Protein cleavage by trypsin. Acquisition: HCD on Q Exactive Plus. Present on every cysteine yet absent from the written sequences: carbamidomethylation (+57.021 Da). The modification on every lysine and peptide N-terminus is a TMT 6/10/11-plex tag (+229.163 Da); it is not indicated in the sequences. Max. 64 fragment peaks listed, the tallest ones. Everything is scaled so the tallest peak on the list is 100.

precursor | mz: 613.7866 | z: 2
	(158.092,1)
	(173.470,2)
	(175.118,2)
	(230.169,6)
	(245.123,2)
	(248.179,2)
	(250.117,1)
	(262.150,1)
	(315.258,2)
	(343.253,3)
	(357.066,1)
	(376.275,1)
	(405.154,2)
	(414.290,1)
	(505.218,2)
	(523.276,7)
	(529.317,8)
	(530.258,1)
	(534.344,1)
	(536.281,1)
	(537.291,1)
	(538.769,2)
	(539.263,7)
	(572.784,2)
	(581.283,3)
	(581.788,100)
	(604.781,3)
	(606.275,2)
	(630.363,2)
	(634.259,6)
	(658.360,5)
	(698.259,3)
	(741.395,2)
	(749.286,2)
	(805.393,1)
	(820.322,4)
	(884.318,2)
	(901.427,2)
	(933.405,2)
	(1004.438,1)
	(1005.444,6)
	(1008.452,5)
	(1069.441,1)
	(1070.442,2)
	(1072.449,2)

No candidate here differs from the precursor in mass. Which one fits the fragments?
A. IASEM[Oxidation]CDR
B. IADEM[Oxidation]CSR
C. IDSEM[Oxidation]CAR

Pick B, IADEM[Oxidation]CSR.

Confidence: 0.99
Ions assigned:
581.79,precursor-CH4SO++
529.32,b3
230.17,whole tag
634.26,y5-CH4SO
658.36,b4
820.32,y7-CH4SO
343.25,b1
604.78,precursor-H2O++
698.26,y5
741.40,b5-CH4SO
315.26,a1
630.36,a4
175.12,y1
901.43,b6-CH4SO
405.15,y3-NH3
749.29,y6-CH4SO
884.32,y7
505.22,y4-CH4SO
245.12,y2-NH3
158.09,y1-NH3
805.39,b5
262.15,y2
414.29,b2